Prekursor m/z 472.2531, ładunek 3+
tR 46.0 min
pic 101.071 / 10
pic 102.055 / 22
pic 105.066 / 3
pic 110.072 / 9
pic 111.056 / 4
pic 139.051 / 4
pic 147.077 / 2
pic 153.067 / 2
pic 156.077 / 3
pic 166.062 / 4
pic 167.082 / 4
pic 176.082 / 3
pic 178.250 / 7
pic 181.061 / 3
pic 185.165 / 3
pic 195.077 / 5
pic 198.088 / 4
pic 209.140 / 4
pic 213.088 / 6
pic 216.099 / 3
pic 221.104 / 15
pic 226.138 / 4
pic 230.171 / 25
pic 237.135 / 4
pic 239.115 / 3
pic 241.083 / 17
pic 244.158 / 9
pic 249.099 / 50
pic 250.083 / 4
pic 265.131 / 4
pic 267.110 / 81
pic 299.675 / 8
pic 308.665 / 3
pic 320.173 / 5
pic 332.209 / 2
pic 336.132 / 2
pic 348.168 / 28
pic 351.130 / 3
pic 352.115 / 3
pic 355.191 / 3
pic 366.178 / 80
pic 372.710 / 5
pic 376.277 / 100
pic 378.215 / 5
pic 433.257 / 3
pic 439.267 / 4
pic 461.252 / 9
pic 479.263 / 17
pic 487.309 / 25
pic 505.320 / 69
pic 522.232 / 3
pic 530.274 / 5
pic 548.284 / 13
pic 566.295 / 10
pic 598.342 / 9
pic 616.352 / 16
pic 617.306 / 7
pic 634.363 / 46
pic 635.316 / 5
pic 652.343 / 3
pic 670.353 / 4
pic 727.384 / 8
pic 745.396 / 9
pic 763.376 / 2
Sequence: EHVLSSQEEK[TMT6plex] [99%]
Chemical formula: C57[13C]4H100N15[15N]O22
Monoisotopic mass: 1413.7303 Da
Precursor mass error: +5.1 ppm
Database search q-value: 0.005
Protein match: Oligopeptidase F (Dhaf_3050, B8G012)
Species: Desulfitobacterium hafniense
Observed mass: 1413.737 Da
Ions assigned:
- 101.071: imm Q
- 102.055: a1
- 110.072: imm H
- 198.088: int. SQ-H2O
- 209.140: int. HV-CO
- 216.099: int. SQ
- 230.171: tag ion
- 237.135: int. HV
- 239.115: a2
- 244.158: y2-H2O²⁺
- 249.099: b2-H2O
- 267.110: b2
- 348.168: b3-H2O
- 366.178: b3
- 372.710: y4-H2O²⁺
- 376.277: y1
- 461.252: b4-H2O
- 479.263: b4
- 487.309: y2-H2O
- 505.320: y2
- 548.284: b5-H2O
- 566.295: b5
- 616.352: y3-H2O
- 634.363: y3
- 635.316: b6-H2O
- 745.396: y4-NH3
- 763.376: b7-H2O

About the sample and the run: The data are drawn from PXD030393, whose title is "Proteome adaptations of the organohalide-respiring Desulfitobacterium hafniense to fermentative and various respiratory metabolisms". The sample was taken from Desulfitobacterium hafniense DCB-2. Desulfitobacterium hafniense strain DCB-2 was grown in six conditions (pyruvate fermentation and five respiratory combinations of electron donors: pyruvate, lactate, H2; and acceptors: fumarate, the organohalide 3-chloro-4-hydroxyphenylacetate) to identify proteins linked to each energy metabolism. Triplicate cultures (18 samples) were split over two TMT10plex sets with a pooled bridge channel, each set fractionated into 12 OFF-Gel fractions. The proteins had been digested by trypsin. Fragmentation: HCD; instrument: Orbitrap Fusion Lumos.